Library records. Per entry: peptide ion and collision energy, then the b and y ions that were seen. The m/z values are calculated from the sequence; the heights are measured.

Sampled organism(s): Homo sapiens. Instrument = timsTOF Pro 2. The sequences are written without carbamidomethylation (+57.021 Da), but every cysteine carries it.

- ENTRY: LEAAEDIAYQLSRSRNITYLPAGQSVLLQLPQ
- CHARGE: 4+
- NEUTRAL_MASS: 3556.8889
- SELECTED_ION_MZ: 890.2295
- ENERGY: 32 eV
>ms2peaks
[243.134, 34] b2
[244.129, 95] y2
[314.171, 40] b3
[357.213, 60] y3
[485.272, 46] y4
[514.251, 12] b5
[598.356, 51] y5
[711.440, 100] y6
[742.362, 21] b7
[810.508, 26] y7
[897.540, 47] y8
[966.003, 47] b17^2+
[1016.527, 37] b18^2+
[1025.599, 22] y9
[1082.620, 25] y10
[1098.058, 46] b19^2+
[1153.658, 10] y11
[1154.600, 73] b20^2+
[1238.645, 22] b22^2+
[1250.710, 13] y12
[1267.156, 27] b23^2+
[1331.185, 29] b24^2+
[1374.701, 31] b25^2+
[1424.235, 14] b26^2+
[1480.777, 19] b27^2+
[1537.319, 20] b28^2+
[1601.349, 29] b29^2+
[1658.388, 30] y30^2+

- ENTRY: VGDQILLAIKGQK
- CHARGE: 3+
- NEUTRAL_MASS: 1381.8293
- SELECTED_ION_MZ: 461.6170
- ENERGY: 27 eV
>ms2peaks
[332.193, 30] y3
[400.183, 27] b4
[435.792, 53] y8^2+
[460.288, 43] y4
[492.334, 23] y9^2+
[513.267, 32] b5
[556.364, 56] y10^2+
[573.372, 68] y5
[613.877, 65] y11^2+
[626.351, 44] b6
[642.388, 98] y12^2+
[644.409, 16] y6
[757.493, 100] y7
[810.472, 10] b8
[870.577, 18] y8
[983.661, 9] y9

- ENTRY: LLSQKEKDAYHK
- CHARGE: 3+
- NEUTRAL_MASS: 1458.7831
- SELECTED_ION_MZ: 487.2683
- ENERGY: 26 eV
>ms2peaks
[381.201, 52] y6^2+
[471.766, 44] b8^2+
[509.769, 37] y8^2+
[617.315, 100] y10^2+
[633.299, 29] y5
[657.346, 41] b11^2+
[673.857, 48] y11^2+
[699.404, 23] b6
[761.394, 36] y6
[890.437, 33] y7
[1018.532, 44] y8